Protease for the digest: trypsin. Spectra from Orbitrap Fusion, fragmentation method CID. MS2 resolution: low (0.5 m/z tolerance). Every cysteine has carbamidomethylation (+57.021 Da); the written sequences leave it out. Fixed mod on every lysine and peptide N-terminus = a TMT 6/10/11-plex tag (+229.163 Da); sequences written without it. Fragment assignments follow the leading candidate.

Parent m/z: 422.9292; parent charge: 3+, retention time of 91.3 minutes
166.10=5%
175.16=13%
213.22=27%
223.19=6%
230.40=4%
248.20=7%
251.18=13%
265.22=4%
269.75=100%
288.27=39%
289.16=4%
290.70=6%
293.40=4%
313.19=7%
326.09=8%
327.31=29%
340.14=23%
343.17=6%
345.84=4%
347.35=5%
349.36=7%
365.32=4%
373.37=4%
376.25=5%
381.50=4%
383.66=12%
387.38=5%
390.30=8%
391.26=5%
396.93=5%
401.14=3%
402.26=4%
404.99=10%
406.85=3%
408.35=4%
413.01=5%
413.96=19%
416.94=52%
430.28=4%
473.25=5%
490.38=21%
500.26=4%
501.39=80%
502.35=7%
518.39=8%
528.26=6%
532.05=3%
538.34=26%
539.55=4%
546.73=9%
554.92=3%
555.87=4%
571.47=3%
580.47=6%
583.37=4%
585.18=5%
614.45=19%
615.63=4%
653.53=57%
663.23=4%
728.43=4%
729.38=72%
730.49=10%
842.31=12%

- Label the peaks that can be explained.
  175.16 -> y1; 288.27 -> y2; 213.22 -> y3^2; 538.34 -> y4; 269.75 -> y4^2; 653.53 -> y5; 327.31 -> y5^2; 383.66 -> y6^2; 430.28 -> b2; 501.39 -> b3; 251.18 -> b3^2; 614.45 -> b4; 729.38 -> b5; 490.38 -> b7^2; 546.73 -> b8^2; 416.94 -> precursor-H2O^3; 502.35 -> b3+i; 615.63 -> b4+i; 730.49 -> b5+i

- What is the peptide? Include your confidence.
  ISAIDLHIR
P(correct): 99%